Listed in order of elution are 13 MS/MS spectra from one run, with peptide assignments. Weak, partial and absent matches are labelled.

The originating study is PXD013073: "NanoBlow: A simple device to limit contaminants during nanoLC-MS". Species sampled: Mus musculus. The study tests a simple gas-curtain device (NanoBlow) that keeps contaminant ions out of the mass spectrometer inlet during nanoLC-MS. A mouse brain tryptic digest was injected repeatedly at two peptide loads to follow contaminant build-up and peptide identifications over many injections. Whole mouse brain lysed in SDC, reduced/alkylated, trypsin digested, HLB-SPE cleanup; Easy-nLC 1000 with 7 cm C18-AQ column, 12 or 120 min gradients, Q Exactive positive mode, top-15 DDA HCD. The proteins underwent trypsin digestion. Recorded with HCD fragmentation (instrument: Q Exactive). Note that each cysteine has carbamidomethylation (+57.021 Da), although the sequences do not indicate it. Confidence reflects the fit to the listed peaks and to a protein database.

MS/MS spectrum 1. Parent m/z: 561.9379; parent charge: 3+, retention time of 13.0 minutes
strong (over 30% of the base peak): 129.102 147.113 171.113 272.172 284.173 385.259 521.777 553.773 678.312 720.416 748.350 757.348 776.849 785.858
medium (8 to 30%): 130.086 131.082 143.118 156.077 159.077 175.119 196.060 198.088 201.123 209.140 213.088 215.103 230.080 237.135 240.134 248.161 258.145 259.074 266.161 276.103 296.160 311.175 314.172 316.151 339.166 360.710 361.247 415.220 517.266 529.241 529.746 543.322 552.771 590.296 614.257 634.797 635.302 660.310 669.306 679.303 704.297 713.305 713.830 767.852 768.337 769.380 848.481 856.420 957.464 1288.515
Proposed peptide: LGSASSSHTSIQEN[+0.9840]HK
Posterior probability: 85%
Other candidates: LGSASSSHTSIQ[+0.9840]ENHK, 10%
The doubt is over which residue is modified.
Monoisotopic mass: 1682.7860 Da; Share of listed intensity explained: 52%; Taxon: Mus musculus
Annotation (top candidate): 129.102 y1-H2O | 130.086 y1-NH3 | 131.082 int SA-CO | 143.118 a2 | 147.113 y1 | 159.077 int SA | 171.113 b2 | 201.123 int SI | 240.134 b3-H2O | 258.145 b3 | 266.161 y2-H2O | 284.173 y2 | 311.175 b4-H2O | 634.797 y11++ | 635.302 y11++ iso1 | 669.306 y12-H2O++ | 678.312 y12++ | 713.830 y13++ | 748.350 y14-H2O++ | 757.348 y14++ | 769.380 y6 | 776.849 y15-H2O++ | 785.858 y15++ | 856.420 y7 | 957.464 y8

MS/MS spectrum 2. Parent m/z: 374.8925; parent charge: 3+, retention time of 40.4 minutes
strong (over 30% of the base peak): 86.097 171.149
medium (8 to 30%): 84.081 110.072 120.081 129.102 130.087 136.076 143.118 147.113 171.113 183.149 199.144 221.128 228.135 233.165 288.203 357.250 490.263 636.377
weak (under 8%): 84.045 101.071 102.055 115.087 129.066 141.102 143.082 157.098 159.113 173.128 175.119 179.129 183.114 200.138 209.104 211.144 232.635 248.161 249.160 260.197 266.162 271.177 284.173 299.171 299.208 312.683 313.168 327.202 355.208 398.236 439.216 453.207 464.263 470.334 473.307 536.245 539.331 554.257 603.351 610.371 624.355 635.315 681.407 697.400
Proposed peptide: no confident match

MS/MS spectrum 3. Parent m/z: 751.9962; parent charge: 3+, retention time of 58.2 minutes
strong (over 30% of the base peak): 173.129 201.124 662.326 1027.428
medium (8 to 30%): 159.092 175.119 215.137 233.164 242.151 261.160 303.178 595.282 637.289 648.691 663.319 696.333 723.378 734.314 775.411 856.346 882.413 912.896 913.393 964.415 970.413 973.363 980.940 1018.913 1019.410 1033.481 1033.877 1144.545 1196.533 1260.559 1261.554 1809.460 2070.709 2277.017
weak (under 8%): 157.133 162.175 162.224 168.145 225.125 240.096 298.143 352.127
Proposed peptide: TVNDLEDSYGQQWTYEQR with a sodium ion in place of a proton (+21.982 Da); the site is not settled
Posterior probability: 90%
Taxon: Mus musculus
Annotation: 159.092 Imm-W | 173.129 a2 | 175.119 y1 | 201.124 b2 | 298.143 y4++ | 303.178 y2 | 595.282 y4 | 696.333 y5 | 856.346 y13++ | 882.413 y6 | 912.896 y14++ | 913.393 y14++ iso1 | 970.413 y15++ | 1018.913 y16-NH3++ | 1019.410 y16-NH3++ iso1 | 1027.428 y16++

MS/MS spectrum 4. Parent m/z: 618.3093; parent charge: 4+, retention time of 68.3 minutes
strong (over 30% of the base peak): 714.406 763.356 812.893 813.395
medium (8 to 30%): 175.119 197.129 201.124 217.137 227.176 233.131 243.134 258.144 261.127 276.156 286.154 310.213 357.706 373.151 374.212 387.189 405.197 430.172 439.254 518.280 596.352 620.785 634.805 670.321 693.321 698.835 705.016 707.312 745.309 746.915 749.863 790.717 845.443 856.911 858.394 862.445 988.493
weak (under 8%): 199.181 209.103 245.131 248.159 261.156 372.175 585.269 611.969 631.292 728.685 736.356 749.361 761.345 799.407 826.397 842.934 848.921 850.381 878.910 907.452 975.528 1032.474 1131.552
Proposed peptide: VWAHYEERPVEEVMPVLEEK at M+1
Posterior probability: 90%
Monoisotopic mass: 2468.2046 Da; Share of listed intensity explained: 58%; Taxon: Mus musculus
Annotation: 197.129 int PV | 209.103 int AH | 243.134 int LE | 258.144 y2-H2O | 276.156 y2 | 286.154 b2 | 310.213 int PVL | 357.706 y6++ | 372.175 int LEE | 387.189 y3-H2O | 405.197 y3 | 430.172 int HYE | 439.254 int PVLE | 518.280 y4 | 698.835 b11++ | 705.016 y17+++ | 714.406 y6 | 728.685 y18+++ | 763.356 b12++ | 790.717 y19+++ | 812.893 b13++ | 813.395 b13++ iso1 | 845.443 y7 | 988.493 y16++

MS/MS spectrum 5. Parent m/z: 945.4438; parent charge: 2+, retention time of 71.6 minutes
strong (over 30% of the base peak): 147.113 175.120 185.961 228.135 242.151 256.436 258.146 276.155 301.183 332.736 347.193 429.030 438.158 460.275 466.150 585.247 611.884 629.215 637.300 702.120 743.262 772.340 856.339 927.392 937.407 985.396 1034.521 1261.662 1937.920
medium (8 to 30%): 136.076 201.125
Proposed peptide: CN[-17.0265]AHYNLQNAFNLAEK
Posterior probability: 70%
Annotation: 136.076 Imm-Y | 147.113 y1 | 228.135 int NL | 242.151 int LQ | 258.146 y2-H2O | 276.155 y2 | 347.193 y3 | 438.158 a4 | 460.275 y4 | 466.150 b4 | 585.247 b10++ | 629.215 b5 | 743.262 b6 | 772.340 b13++ | 856.339 b7 | 1034.521 y9 | 1261.662 y11

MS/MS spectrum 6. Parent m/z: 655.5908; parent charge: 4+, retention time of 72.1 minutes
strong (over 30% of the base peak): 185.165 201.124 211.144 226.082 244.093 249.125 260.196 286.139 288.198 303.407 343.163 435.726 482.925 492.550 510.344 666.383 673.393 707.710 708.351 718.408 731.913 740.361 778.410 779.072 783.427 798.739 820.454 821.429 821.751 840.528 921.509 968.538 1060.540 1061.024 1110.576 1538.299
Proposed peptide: GVENVYTQHQPFLHETLDHLIK at M+1
Posterior probability: 60%
Other candidates: GVEN[+0.9840]VYTQHQPFLHETLDHLIK, 10%; GVENVYTQ[+0.9840]HQPFLHETLDHLIK, 10%; GVENVYTQHQ[+0.9840]PFLHETLDHLIK, 5%
Taxon: Mus musculus
Annotation (top candidate): 260.196 y2 | 286.139 b3 | 343.163 int VEN | 510.344 y4 | 731.913 y12++ | 778.410 y19+++ | 821.429 y20+++ | 968.538 y8 | 1060.540 y17++

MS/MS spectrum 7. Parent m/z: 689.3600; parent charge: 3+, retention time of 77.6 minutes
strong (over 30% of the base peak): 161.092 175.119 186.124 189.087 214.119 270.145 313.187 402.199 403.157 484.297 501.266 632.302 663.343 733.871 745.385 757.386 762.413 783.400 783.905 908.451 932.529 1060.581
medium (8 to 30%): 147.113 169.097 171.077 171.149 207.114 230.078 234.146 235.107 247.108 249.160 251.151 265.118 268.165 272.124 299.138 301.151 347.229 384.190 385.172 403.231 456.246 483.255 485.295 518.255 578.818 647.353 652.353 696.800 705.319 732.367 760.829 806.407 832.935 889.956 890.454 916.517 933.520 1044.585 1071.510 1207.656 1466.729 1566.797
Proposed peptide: TSVNVVGDSFGAGIVYH[+15.9949]LSK
Posterior probability: 60%
Annotation: 147.113 y1 | 161.092 a2 | 171.077 b2-H2O | 186.124 int VN-CO | 189.087 b2 | 207.114 int SF-CO | 214.119 int VN | 234.146 y2 | 235.107 int SF | 270.145 b3-H2O | 272.124 int VGD | 301.151 int SVN | 313.187 int VNV | 347.229 y3 | 384.190 b4-H2O | 385.172 b4-NH3 | 402.199 b4 | 483.255 b5-H2O | 501.266 b5 | 663.343 y5 | 733.871 y14++ | 745.385 y6-NH3 | 762.413 y6 | 783.400 y15++ | 783.905 y15++ iso1 | 832.935 y16++ | 889.956 y17++ | 890.454 y17++ iso1 | 908.451 b18-NH3++ | 932.529 y8 | 1060.581 y10 | 1207.656 y11 | 1466.729 y14 | 1566.797 b16

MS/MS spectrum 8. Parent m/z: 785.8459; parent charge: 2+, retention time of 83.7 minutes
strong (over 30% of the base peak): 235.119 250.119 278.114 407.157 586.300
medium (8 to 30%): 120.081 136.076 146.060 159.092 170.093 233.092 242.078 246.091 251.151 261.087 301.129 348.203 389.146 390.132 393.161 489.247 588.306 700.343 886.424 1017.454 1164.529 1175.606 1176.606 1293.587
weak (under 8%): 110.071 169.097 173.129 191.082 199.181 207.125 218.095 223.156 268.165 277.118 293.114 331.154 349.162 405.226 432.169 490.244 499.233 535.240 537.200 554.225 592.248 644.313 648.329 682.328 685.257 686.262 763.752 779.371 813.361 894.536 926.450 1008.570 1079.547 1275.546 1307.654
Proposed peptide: NYEFMWNPHLGY
Posterior probability: 99%
Monoisotopic mass: 1569.6711 Da; Share of listed intensity explained: 74%; Taxon: Mus musculus
Annotation: 110.071 Imm-H | 120.081 Imm-F | 136.076 Imm-Y | 159.092 Imm-W | 207.125 int PH-CO | 223.156 int HL-CO | 235.119 int PH | 250.119 a2 | 251.151 int HL | 261.087 b2-NH3 | 277.118 int EF | 278.114 b2 | 293.114 int YE | 301.129 int WN | 348.203 int PHL | 349.162 int NPH | 389.146 b3-H2O | 390.132 b3-NH3 | 405.226 int PHLG | 407.157 b3 | 432.169 int MWN | 489.247 y4 | 535.240 int WNPH | 537.200 b4-NH3 | 554.225 b4 | 586.300 y5 | 685.257 b5 | 700.343 y6 | 886.424 y7 | 1017.454 y8 | 1164.529 y9 | 1293.587 y10

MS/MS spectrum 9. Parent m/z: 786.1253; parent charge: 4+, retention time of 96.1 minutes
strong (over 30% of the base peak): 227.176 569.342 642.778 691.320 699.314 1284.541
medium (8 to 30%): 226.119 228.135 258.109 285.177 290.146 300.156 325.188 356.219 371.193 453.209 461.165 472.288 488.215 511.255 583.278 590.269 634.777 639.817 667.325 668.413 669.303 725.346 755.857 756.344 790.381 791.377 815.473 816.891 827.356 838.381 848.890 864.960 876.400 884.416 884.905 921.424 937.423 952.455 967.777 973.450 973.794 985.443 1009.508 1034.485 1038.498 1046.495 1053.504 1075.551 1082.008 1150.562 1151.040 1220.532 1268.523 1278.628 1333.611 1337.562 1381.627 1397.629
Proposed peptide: EGYEMVFDGKPQHTNVCFWFVPPSLR at M+1
Posterior probability: 30%
Other candidates: EGYEMVFDGKPQHTN[+0.9840]VCFWFVPPSLR, 25%
Deamidation and a 13C precursor both add about 1 Da.
Annotation (top candidate): 228.135 y4-NH3++ | 285.177 y5++ | 461.165 b4-H2O | 472.288 y4 | 569.342 y5 | 668.413 y6 | 691.320 b12++ | 815.473 y7 | 1381.627 b12

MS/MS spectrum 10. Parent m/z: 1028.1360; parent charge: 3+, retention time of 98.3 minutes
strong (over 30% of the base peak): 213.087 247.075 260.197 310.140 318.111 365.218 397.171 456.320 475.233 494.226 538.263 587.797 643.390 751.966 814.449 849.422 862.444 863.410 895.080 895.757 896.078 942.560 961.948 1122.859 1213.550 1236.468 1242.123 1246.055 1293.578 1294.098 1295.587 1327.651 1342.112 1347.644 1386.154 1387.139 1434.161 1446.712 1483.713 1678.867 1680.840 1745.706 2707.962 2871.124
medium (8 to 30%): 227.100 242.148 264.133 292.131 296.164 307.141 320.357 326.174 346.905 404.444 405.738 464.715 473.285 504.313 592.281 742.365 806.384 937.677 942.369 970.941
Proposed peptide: GNNNNVMSNYEAYKPSTGAM[+15.9949]GDRLTAM[+31.9898]K
Posterior probability: 35%
Annotation: 292.131 y2-H2O | 310.140 y2 | 806.384 y15++ | 849.422 y7-NH3 | 1342.112 y24++ | 1387.139 b26++ | 1483.713 y14

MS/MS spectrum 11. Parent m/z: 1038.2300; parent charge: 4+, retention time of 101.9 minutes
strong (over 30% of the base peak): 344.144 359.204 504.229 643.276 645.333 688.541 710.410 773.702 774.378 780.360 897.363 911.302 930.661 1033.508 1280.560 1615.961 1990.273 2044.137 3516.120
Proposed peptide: M[+15.9949]YTDIQEPMLNAAQEQFGGNPFASLVSSSSSAEGTQPSR at M+1
Posterior probability: 35%
Other candidates: M[+15.9949]YTDIQEPMLN[+0.9840]AAQEQFGGNPFASLVSSSSSAEGTQPSR, 10%; M[+15.9949]YTDIQEPMLNAAQEQFGGN[+0.9840]PFASLVSSSSSAEGTQPSR, 5%
Deamidation and a 13C precursor both add about 1 Da.
Annotation (top candidate): 359.204 y3 | 645.333 y6 | 774.378 y7 | 897.363 b7 | 1033.508 y21++ | 1280.560 y13

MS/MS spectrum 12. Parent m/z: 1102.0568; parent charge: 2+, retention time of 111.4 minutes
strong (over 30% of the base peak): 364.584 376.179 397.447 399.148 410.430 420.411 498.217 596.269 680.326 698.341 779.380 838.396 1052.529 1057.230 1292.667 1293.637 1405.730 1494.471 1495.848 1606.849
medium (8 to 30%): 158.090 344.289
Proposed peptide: VPEGDVTVILN[+0.9840]NLLEGYDNK
Posterior probability: 40%
Other candidates: VPEGDVTVILNN[+0.9840]LLEGYDNK, 35%
The doubt is over which residue is modified.
Annotation (top candidate): 376.179 y3 | 498.217 b5 | 596.269 y5 | 680.326 b7-H2O | 698.341 b7 | 779.380 b8-H2O | 838.396 y7 | 1052.529 y19++ | 1293.637 y11 | 1606.849 y14

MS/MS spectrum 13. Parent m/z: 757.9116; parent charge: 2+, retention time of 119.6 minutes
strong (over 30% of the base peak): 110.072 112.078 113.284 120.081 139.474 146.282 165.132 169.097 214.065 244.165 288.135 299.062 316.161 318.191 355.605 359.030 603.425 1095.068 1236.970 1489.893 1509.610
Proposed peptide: no confident match